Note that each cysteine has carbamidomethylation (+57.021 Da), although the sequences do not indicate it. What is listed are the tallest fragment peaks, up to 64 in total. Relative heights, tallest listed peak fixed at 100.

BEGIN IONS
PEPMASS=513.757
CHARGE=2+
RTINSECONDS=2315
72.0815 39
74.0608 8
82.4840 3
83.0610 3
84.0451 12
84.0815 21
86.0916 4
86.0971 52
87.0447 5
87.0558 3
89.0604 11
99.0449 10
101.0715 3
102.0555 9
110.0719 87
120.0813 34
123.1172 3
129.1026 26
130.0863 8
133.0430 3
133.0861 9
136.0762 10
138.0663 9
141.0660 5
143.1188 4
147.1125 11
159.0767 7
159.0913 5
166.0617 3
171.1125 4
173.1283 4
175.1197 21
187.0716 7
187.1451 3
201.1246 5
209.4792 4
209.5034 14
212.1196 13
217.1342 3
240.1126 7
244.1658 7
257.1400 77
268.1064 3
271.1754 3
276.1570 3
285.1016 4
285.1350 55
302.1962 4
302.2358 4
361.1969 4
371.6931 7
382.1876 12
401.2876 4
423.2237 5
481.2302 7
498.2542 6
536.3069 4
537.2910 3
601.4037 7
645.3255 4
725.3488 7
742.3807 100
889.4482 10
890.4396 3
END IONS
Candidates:
#1 HFPFHWR, probability 99%
Mods: none
Molecular formula: C52H63N15O8
Neutral mass: 1025.499 Da
Fragment ions:
| m/z | ion |
|---|---|
| 175.1197 | y1 |
| 361.1969 | y2 |
| 498.2542 | y3 |
| 645.3255 | y4 |
| 742.3807 | y5 |
| 371.6931 | y5²⁺ |
| 889.4482 | y6 |
| 285.1350 | b2 |
| 382.1876 | b3 |
| 481.2302 | y3-NH3 |
| 725.3488 | y5-NH3 |
| 257.1400 | a2 |
| 110.0719 | imm(H) |
| 120.0813 | imm(F) |
| 159.0913 | imm(W) |

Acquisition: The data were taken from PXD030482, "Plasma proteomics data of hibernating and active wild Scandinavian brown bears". Material from Ursus arctos arctos was analysed. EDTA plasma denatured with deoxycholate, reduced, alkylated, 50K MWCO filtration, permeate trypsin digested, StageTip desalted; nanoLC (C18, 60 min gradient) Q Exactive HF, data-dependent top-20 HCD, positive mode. Recorded for this sample: material: blood plasma (EDTA); extract: 50K MWCO filter permeate. Digested with trypsin. Spectra were acquired by HCD fragmentation; the instrument was Q Exactive HF.